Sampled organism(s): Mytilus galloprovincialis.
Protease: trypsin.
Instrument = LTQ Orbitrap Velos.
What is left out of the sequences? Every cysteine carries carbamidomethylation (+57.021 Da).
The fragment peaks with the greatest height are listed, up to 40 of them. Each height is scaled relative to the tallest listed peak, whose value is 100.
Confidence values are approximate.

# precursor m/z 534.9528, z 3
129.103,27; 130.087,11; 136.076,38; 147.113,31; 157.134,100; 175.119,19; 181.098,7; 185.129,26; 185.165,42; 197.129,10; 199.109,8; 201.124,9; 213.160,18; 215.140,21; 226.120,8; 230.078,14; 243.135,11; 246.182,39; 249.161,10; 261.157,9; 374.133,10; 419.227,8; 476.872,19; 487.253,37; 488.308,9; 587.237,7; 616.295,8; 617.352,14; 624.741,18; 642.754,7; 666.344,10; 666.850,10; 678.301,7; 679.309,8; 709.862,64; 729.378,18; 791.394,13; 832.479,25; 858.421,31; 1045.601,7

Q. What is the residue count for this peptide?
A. A total of 15 residues.

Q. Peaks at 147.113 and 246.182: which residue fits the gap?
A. Measured gap 99.069 versus residue mass 99.068: a match to valine (V).

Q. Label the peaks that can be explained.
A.
157.134	a2
709.862	y13²⁺
246.182	y2
147.113	y1
129.103	y1-H2O
185.129	b2
832.479	y7
215.140	EL-CO internal
230.078	ND internal
617.352	y5
243.135	EL internal
130.087	y1-NH3
666.850	y12²⁺ iso1
666.344	y12²⁺
374.133	SGND internal
201.124	LS internal
488.308	y4
1045.601	y9

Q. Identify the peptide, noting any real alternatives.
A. ALSGNDNVSKELEVK [almost certain, 99%]

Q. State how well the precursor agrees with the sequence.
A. +6.5 ppm, based on a calculated m/z of 534.9493.

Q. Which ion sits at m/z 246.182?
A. The peak at m/z 246.182 comes from y2, that is, the last 2 residues (VK), charge 1+.

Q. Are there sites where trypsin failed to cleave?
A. Missed cleavages: 1; C-terminal to K10.

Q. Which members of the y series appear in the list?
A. y1, y2, y4, y5, y7, y9, y12 and y13.